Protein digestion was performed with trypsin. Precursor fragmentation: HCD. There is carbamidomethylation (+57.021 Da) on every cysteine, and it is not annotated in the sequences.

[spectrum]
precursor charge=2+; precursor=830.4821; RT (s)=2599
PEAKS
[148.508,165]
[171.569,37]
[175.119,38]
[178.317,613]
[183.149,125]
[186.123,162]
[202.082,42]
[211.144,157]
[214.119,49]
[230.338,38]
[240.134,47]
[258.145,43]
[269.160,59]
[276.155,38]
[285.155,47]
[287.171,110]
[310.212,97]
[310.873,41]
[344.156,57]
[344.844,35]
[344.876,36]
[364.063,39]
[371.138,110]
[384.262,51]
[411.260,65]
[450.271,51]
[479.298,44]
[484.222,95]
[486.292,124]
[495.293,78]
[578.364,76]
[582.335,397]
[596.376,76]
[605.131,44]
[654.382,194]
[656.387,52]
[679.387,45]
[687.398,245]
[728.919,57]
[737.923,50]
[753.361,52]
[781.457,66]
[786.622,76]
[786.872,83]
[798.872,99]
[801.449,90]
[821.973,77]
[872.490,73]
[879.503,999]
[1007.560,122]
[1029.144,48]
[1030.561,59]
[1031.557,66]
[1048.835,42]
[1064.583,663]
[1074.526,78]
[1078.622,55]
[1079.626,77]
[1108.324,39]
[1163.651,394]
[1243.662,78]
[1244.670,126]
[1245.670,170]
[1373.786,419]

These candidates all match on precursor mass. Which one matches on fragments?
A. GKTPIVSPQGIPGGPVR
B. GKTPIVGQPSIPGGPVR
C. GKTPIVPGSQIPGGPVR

Best fit: B

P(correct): 99%
Annotation: 879.503 -> y9, 1064.583 -> y11, 1373.786 -> y14, 582.335 -> y6, 1163.651 -> y12, 687.398 -> y14++, 186.123 -> b2, 211.144 -> internal-PI, 183.149 -> internal-PI-CO, 1007.560 -> y10, 287.171 -> b3, 310.212 -> internal-PIV, 495.293 -> internal-PIVGQ, 821.973 -> prec-NH3++, 596.376 -> b6, 578.364 -> b6-H2O, 781.457 -> b8, 411.260 -> internal-TPIV, 269.160 -> b3-H2O, 728.919 -> y15-H2O++, 1078.622 -> b11, 737.923 -> y15++, 285.155 -> internal-VGQ, 479.298 -> b5-H2O, 175.119 -> y1